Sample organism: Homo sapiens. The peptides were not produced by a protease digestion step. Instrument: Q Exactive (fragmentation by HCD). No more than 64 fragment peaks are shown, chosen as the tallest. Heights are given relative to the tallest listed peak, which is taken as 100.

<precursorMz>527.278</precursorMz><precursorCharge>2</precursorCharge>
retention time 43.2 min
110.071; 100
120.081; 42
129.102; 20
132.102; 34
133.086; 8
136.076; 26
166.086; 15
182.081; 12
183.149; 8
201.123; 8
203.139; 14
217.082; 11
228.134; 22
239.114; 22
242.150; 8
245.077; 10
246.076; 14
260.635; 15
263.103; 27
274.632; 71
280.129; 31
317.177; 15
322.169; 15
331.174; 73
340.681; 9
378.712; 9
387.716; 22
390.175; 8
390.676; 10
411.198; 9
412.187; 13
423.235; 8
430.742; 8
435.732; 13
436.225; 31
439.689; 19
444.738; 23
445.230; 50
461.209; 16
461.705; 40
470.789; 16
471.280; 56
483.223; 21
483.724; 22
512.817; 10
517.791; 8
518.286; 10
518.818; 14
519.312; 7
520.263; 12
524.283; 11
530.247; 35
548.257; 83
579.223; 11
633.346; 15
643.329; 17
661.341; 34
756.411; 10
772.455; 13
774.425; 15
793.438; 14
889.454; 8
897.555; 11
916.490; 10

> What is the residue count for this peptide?
Number of residues: 9.

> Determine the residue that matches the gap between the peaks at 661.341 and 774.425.
Observed difference: 113.084. Matching residue: leucine or isoleucine (L/I). Residue mass: 113.084.

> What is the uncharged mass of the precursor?
The neutral mass is 1052.541 Da, from (m/z − 1.00728) × 2.

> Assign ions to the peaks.
110.071,imm(H)
120.081,imm(F)
166.086,y1
228.134,LN internal
239.114,b2
263.103,y2-NH3
274.632,b5(2+)
280.129,y2
322.169,b6-H2O(2+)
331.174,b6(2+)
378.712,b7-H2O(2+)
387.716,b7(2+)
411.198,b4
423.235,ATHI internal
435.732,b8-H2O(2+)
436.225,b8-NH3(2+)
444.738,b8(2+)
520.263,a5
530.247,b5-H2O
548.257,b5
633.346,a6
643.329,b6-H2O
661.341,b6
756.411,b7-H2O
774.425,b7
916.490,y8

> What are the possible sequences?
HTATHILNF
Estimated confidence: 0.99
Could also be: none close

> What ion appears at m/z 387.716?
Ion: b7(2+). m/z: 387.716. Corresponds to the first 7 residues (HTATHIL), charge 2+.

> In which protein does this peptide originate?
Alanine--tRNA ligase, cytoplasmic (AARS1, P49588), residues 605 to 613.

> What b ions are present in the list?
b2, b4, b5, b6, b7 and b8.

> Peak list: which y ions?
y1, y2 and y8.